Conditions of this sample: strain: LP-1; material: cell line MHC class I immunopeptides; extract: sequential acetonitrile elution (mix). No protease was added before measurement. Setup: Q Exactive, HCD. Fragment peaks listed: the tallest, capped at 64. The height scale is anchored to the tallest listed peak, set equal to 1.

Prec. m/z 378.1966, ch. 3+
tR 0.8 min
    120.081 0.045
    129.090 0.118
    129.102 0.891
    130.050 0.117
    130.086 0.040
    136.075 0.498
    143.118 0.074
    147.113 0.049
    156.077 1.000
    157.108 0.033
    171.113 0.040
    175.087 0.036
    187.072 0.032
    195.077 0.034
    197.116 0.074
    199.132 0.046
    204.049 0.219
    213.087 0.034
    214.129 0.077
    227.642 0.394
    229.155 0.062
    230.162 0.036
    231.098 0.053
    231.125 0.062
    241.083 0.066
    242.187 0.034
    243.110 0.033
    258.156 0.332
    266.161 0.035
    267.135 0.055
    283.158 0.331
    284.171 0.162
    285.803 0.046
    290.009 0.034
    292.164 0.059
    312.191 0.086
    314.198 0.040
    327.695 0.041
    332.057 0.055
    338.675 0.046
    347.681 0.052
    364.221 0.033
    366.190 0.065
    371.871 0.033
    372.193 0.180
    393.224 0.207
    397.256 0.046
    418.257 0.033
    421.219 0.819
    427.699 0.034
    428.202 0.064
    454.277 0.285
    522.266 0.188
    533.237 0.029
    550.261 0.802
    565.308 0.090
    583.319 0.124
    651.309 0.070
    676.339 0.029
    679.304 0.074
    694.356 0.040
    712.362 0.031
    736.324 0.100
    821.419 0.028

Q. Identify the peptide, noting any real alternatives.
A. RTYEEGLKH
How sure: 0.99

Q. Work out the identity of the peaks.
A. y1 +H (156.077) | y2 +K (284.171) | y3 +L (397.256) | y3++ (199.132) | y4 +G (454.277) | y4++ (227.642) | y5 +E (583.319) | y5++ (292.164) | y6 +E (712.362) | b2 +RT (258.156) | b3 +Y (421.219) | b4 +E (550.261) | b5 +E (679.304) | b6 +G (736.324) | y2-H2O (266.161) | y5-H2O (565.308) | y5-H2O++ (283.158) | y6-H2O (694.356) | y6-H2O++ (347.681) | b4-NH3 (533.237) | a2 (230.162) | a3 (393.224) | a4 (522.266) | a5 (651.309) | parent-H2O+++ (372.193) | internal GL-CO (143.118) | internal GL (171.113) | internal EG (187.072) | internal LK (242.187) | Imm-Y (136.075)

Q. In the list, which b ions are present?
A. b2, b3, b4, b5 and b6.

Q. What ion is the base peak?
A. At m/z 156.077: y1, corresponding to the last residue (H), charge 1+.